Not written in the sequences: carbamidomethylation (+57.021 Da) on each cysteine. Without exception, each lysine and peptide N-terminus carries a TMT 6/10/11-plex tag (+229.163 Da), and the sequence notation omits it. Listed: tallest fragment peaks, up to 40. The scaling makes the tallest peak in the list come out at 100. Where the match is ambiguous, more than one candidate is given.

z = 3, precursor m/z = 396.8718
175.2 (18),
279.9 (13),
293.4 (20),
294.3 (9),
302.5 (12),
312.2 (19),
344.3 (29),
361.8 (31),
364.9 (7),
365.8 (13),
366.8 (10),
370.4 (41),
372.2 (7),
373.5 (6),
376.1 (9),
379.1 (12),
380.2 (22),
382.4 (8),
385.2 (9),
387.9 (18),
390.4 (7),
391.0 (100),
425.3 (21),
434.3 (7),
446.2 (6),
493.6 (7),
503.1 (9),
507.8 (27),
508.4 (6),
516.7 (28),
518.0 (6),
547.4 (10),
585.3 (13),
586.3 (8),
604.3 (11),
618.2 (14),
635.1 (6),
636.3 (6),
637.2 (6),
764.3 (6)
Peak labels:
175.2,y1
312.2,y2
425.3,y3
585.3,y4
293.4,y4^2
372.2,y6^2
446.2,b2
503.1,b3
604.3,b4
764.3,b5
507.8,b7^2
391.0,p-H2O^3
Likeliest peptide: SEGTCLHR (confidence 0.50) or SEGTCIHR (confidence 0.50)
I/L variants: identical fragment masses.

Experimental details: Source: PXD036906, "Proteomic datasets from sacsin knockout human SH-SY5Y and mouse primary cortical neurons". The sample analysed here came from Mus musculus. Enzyme: trypsin. Ion dissociation was performed by CID. Fragment tolerance: 0.5 m/z.